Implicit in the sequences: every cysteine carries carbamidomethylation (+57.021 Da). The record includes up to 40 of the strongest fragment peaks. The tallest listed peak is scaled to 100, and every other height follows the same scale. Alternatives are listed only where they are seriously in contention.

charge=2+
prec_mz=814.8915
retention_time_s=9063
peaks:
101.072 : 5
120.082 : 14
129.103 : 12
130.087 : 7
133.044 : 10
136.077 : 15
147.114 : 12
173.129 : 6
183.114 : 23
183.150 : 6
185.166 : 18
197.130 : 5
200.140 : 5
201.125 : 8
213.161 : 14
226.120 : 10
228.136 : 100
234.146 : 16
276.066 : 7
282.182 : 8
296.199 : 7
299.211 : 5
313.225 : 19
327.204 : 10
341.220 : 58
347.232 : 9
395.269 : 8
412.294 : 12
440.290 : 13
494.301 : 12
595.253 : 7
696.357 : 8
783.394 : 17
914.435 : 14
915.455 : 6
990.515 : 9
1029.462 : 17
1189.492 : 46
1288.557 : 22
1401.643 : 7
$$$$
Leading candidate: GAVLVCDMSSN[Deamidated]FLSK
Est. probability: 99%
Alternatives: n/a
Modified residues: deamidation on N11
Calculated monoisotopic mass: 1627.7586 Da
Explained intensity: 85%
Cleavages seen: 11 of 14
Protein match: Phosphoserine aminotransferase (PSAT1, Q9Y617)
Position in protein: 170-184
Taxon: Homo sapiens
Observed mass: 1627.768 Da
Fragment ions:
101.07 → a2
120.08 → Imm-F
129.10 → y1-H2O
130.09 → y1-NH3
133.04 → Imm-C(cam)
147.11 → y1
173.13 → LS-CO internal
183.11 → LS-H2O internal
185.17 → VL-CO internal
200.14 → a3
201.13 → LS internal
213.16 → VL internal
228.14 → b3
234.15 → y2
276.07 → CD internal
313.23 → a4
341.22 → b4
347.23 → y3
412.29 → a5
440.29 → b5
494.30 → y4
595.25 → y10^2+
696.36 → y6
783.39 → y7
914.44 → y8
1029.46 → y9
1189.49 → y10
1288.56 → y11
1401.64 → y12

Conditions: The sample derives from Homo sapiens. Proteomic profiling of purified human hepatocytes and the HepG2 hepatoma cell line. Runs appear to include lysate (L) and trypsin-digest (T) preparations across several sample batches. The sample: method: Q Exactive, LC-MS/MS. Cleaved with trypsin. Fragmentation type: HCD.